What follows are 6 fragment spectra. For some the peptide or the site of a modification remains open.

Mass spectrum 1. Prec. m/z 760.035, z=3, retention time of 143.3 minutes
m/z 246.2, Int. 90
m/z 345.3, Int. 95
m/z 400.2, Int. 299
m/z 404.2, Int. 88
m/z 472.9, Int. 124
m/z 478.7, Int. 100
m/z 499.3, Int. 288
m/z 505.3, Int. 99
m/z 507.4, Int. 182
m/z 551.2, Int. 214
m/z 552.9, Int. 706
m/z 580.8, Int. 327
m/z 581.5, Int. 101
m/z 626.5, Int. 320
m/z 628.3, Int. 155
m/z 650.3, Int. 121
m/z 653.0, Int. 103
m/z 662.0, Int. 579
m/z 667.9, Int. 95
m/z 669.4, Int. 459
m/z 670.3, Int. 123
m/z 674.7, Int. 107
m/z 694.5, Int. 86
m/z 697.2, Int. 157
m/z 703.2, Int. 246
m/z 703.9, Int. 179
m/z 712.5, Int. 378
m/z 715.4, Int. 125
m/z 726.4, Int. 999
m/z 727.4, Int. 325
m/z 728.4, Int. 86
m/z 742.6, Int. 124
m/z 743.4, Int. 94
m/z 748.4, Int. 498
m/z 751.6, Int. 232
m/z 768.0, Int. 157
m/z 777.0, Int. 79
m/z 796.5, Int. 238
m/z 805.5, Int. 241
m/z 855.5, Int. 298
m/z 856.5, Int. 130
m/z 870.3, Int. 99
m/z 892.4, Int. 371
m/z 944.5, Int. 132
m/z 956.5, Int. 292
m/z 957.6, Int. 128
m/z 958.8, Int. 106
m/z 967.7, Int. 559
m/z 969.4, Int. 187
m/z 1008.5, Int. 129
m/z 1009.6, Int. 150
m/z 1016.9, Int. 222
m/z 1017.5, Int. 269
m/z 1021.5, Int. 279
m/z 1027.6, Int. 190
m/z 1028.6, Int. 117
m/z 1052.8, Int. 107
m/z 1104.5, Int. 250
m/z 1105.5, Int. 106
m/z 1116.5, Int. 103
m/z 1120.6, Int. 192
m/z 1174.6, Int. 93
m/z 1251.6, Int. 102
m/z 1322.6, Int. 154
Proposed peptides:
1. (tmt)-AADK(succ)DNC(cam)FATEGPNLVAR	90%
Source protein: Albumin (Alb, P02770)
Annotation: 246.2 (y2) | 345.3 (y3) | 472.9 (b6^2) | 478.7 (y9^2) | 552.9 (b7^2) | 626.5 (b8^2) | 653.0 (b9-18^2) | 662.0 (b9^2) | 667.9 (y12^2) | 669.4 (y6) | 670.3 (y6 13C) | 712.5 (b10^2) | 715.4 (b4) | 726.4 (y7) | 727.4 (y7 13C) | 768.0 (b11-18^2) | 777.0 (b11^2) | 796.5 (b12-18^2) | 805.5 (b12^2) | 855.5 (y8) | 856.5 (y8 13C) | 944.5 (b6) | 956.5 (y9) | 957.6 (y9 13C) | 967.7 (b15^2) | 1016.9 (b16^2) | 1027.6 (y10) | 1028.6 (y10 13C) | 1052.8 (b17^2) | 1104.5 (b7) | 1105.5 (b7 13C) | 1174.6 (y11) | 1251.6 (b8) | 1322.6 (b9)

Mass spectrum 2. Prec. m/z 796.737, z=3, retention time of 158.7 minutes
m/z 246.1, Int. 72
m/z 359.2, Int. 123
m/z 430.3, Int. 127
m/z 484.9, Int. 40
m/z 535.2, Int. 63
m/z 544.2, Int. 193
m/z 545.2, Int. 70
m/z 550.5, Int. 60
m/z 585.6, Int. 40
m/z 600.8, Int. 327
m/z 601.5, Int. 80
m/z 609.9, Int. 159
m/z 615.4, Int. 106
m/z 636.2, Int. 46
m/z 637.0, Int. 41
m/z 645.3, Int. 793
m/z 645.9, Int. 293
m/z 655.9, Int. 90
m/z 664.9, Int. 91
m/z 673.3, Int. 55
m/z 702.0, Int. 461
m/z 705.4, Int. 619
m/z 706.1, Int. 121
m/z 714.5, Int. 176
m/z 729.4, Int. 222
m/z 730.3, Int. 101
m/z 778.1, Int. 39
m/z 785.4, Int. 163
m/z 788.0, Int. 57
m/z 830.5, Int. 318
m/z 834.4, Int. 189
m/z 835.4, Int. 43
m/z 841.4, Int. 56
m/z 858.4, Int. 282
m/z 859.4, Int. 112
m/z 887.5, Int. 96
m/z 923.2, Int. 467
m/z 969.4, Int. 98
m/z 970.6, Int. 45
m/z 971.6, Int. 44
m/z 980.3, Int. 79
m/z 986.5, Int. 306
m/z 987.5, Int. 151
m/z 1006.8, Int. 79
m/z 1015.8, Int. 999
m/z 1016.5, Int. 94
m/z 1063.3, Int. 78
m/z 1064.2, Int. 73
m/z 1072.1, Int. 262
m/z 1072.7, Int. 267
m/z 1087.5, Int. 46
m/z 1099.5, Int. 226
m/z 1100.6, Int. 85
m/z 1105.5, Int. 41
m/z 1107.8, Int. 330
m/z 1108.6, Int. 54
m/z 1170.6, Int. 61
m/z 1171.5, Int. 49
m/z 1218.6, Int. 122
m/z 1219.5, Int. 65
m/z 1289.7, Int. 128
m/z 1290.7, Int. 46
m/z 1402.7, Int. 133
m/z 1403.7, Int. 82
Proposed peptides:
1. (tmt)-ISDQ(deam)C(cam)PSSLAIQENANALAR	90%
Source protein: Fructose-bisphosphate aldolase B (Aldob, P00884)
Annotation: 246.1 (y2) | 359.2 (y3) | 430.3 (y4 or b2) | 544.2 (y5) | 545.2 (y5 13C) | 550.5 (y10^2) | 609.9 (b9^2) | 615.4 (y6) | 645.3 (b10^2) | 702.0 (b11^2) | 729.4 (y7) | 730.3 (y7 13C) | 778.1 (y15^2) | 830.5 (b13^2) | 834.4 (b5) | 835.4 (b5 13C) | 841.4 (y8-17) | 858.4 (y8) | 859.4 (y8 13C) | 887.5 (b14^2) | 923.2 (b15^2) | 969.4 (y9-17) | 970.6 (y9-17 13C) | 986.5 (y9) | 987.5 (y9 13C) | 1015.8 (b17^2) | 1072.1 (b18^2) | 1087.5 (b8-18) | 1099.5 (y10) | 1100.6 (y10 13C) | 1105.5 (b8) | 1107.8 (b19^2) | 1170.6 (y11) | 1171.5 (y11 13C) | 1218.6 (b9) | 1219.5 (b9 13C) | 1289.7 (b10) | 1290.7 (b10 13C) | 1402.7 (b11) | 1403.7 (b11 13C)

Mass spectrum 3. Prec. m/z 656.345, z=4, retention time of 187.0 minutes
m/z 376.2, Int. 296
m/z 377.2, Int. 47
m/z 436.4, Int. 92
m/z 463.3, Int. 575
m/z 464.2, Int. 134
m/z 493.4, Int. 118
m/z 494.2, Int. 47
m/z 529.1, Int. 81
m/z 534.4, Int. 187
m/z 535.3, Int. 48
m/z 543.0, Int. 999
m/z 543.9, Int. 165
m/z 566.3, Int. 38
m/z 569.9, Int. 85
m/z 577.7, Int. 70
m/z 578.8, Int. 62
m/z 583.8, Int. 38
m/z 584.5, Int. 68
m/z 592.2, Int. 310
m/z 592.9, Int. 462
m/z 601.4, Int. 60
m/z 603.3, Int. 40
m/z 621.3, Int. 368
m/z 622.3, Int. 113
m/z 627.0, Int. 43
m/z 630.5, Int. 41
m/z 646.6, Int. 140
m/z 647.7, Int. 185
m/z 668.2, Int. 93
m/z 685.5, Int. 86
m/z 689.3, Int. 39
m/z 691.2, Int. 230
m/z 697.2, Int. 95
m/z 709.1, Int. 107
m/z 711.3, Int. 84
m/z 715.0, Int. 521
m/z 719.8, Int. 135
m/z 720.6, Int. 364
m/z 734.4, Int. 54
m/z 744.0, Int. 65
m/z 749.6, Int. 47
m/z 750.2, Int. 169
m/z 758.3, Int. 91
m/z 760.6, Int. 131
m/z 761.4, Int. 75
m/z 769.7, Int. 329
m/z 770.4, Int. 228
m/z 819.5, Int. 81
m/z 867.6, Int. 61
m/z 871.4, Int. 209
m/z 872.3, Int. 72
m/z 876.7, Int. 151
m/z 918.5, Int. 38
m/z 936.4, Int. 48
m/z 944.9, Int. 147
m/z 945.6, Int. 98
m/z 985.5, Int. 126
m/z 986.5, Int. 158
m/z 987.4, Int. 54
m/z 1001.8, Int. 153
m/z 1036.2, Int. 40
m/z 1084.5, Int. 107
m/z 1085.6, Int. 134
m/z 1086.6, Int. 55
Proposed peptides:
1. (tmt)-LGEDNINVVEGN(deam)EQFISASK(tmt)	50%
2. (tmt)-LGEDNIN(deam)VVEGNEQFISASK(tmt)	20%
3. (tmt)-LGEDN(deam)INVVEGNEQFISASK(tmt)	15%
4. (tmt)-LGEDNINVVEGNEQ(deam)FISASK(tmt)	5%
These differ only in where the modification sits.
Source protein: Serine protease 1 (PRSS1, P00760)
Annotation (best match): 376.2 (y1) | 377.2 (y1 13C) | 463.3 (y2) | 464.2 (y2 13C) | 534.4 (y3) | 535.3 (y3 13C) | 543.0 (b8^2) | 569.9 (y8^2) | 592.2 (b9^2) | 603.3 (y4-18) | 621.3 (y4) | 622.3 (y4 13C) | 685.5 (b11^2) | 711.3 (y11-18^2) | 720.6 (y11^2) | 734.4 (y5) | 758.3 (b5) | 769.7 (y12^2) | 819.5 (y13^2) | 871.4 (b6 or b14^2) | 876.7 (y14^2) | 944.9 (b15^2) | 985.5 (b7) | 1001.8 (b16^2) | 1084.5 (b8)

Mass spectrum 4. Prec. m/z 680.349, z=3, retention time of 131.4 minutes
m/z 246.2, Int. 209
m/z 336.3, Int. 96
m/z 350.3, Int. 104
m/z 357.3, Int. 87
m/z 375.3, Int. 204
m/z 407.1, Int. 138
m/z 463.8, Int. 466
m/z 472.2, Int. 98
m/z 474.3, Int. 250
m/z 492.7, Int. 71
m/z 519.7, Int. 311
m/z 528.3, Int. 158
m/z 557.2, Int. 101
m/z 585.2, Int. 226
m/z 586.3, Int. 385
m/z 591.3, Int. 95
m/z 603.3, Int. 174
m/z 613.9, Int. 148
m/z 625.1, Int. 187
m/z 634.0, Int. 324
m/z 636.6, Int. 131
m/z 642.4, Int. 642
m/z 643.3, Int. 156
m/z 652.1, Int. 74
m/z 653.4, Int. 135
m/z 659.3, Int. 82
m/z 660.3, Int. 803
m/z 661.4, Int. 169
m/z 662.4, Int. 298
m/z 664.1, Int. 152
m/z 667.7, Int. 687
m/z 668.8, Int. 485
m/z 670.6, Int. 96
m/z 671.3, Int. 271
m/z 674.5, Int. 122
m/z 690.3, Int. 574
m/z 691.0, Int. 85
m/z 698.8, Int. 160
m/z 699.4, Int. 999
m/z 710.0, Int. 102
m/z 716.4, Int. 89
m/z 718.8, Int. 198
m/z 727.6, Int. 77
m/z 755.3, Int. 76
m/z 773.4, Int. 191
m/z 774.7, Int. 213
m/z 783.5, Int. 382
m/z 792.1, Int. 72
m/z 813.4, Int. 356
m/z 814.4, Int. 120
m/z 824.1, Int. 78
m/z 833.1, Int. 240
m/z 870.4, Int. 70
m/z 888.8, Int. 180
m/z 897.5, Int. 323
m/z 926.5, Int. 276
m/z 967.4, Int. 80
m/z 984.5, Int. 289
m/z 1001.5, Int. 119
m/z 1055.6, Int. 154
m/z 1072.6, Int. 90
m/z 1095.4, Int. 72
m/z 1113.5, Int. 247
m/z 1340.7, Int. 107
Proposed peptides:
1. (tmt)-NQNINLENN(-nh3)LGEVEAR	60%
2. (tmt)-NQNINLEN(-nh3)NLGEVEAR	10%
These differ only in where the modification sits.
Annotation (best match): 246.2 (y2) | 357.3 (y3-18) | 375.3 (y3) | 463.8 (b6^2) | 472.2 (b2) | 474.3 (y4) | 492.7 (y9^2) | 557.2 (y10^2) | 585.2 (b8^2 or y5-18) | 586.3 (b3) | 603.3 (y5) | 613.9 (y11^2) | 634.0 (b9^2) | 660.3 (y6) | 661.4 (y6 13C) | 674.5 (parent-18^3) | 690.3 (b10^2) | 699.4 (b4) | 710.0 (b11-18^2) | 727.6 (y13^2) | 755.3 (y7-18) | 773.4 (y7) | 783.5 (b12^2) | 813.4 (b5) | 814.4 (b5 13C) | 824.1 (b13-18^2) | 833.1 (b13^2) | 870.4 (y8) | 897.5 (b14^2) | 926.5 (b6) | 967.4 (y9-17) | 984.5 (y9) | 1055.6 (b7) | 1095.4 (y10-18) | 1113.5 (y10) | 1340.7 (y12)

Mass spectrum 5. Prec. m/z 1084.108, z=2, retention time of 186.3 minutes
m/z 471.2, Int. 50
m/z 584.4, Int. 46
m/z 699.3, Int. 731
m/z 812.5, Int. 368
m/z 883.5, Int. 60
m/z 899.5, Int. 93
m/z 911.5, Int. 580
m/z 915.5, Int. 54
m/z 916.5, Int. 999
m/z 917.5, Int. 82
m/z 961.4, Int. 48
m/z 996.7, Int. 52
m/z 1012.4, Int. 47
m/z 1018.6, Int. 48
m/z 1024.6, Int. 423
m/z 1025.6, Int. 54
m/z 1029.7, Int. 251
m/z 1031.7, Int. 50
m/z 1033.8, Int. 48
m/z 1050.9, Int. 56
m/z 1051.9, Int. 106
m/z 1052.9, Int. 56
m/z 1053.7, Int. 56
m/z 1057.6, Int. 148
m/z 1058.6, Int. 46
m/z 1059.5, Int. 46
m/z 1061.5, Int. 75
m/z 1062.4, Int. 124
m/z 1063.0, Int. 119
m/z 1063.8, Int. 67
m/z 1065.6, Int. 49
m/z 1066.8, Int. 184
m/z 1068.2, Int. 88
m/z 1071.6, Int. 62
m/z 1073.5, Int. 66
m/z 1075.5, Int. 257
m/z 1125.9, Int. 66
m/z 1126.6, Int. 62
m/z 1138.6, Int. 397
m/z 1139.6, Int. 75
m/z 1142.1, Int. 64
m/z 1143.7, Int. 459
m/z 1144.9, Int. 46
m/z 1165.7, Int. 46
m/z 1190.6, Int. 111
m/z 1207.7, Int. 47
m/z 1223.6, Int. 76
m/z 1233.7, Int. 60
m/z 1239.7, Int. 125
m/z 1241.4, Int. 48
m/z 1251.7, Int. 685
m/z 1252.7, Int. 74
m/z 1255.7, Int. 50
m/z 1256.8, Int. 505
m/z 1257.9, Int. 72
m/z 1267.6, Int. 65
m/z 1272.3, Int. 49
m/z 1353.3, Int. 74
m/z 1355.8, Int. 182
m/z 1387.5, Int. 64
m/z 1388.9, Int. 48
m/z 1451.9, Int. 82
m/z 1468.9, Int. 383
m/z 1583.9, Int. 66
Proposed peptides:
1. (tmt)-DGS(-h2o)IDLVINLPNNNTK(tmt)	50%
2. (tmt)-D(-h2o)GSIDLVINLPNNNTK(tmt)	35%
These differ only in where the modification sits.
Source protein: Carbamoyl-phosphate synthase [ammonia], mitochondrial (Cps1, P07756)
Annotation (best match): 471.2 (b3) | 584.4 (b4) | 699.3 (b5) | 812.5 (b6) | 899.5 (y6-17) | 911.5 (b7) | 916.5 (y6) | 917.5 (y6 13C) | 1024.6 (b8) | 1025.6 (b8 13C) | 1029.7 (y7) | 1138.6 (b9) | 1139.6 (b9 13C) | 1143.7 (y8) | 1233.7 (b10-18) | 1239.7 (y9-17) | 1251.7 (b10) | 1252.7 (b10 13C) | 1256.8 (y9) | 1257.9 (y9 13C) | 1355.8 (y10) | 1451.9 (y11-17) | 1468.9 (y11) | 1583.9 (y12)

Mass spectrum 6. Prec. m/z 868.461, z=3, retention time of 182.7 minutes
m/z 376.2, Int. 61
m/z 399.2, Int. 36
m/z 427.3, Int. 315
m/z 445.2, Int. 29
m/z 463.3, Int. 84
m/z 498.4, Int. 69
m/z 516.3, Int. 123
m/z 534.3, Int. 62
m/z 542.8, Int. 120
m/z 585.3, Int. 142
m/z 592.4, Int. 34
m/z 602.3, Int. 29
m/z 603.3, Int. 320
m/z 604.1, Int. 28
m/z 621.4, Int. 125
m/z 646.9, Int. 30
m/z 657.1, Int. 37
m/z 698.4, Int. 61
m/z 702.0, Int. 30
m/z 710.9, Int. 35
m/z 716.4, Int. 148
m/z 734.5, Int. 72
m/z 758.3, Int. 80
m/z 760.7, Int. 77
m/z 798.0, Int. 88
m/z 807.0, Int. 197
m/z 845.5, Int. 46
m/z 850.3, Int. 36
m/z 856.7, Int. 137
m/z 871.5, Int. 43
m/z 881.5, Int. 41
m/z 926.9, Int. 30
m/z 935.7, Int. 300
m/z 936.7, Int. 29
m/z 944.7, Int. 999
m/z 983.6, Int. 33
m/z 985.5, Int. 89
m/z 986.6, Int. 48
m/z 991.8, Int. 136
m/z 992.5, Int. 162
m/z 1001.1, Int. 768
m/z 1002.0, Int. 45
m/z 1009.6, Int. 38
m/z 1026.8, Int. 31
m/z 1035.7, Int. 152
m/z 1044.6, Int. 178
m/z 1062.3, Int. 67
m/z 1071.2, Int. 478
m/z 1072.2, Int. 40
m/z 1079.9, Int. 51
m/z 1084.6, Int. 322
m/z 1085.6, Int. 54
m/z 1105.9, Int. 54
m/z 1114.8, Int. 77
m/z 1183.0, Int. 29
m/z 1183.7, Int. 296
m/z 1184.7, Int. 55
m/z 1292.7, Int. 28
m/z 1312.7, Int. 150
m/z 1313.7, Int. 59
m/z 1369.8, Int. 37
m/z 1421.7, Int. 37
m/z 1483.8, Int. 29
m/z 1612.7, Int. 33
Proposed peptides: unidentified

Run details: In terms of species, the sample is from Rattus norvegicus. Recorded for this sample: strain: Han Wistar (RjHan:WI); time: 12 weeks on diet; diet: CDAA and CSAA animals mixed in one TMT plex. Proteolysis was carried out with trypsin. The peptide ions were fragmented by CID; the mass spectrometer was Orbitrap Fusion Lumos. Fragment masses are of low resolution, good to about 0.5 m/z.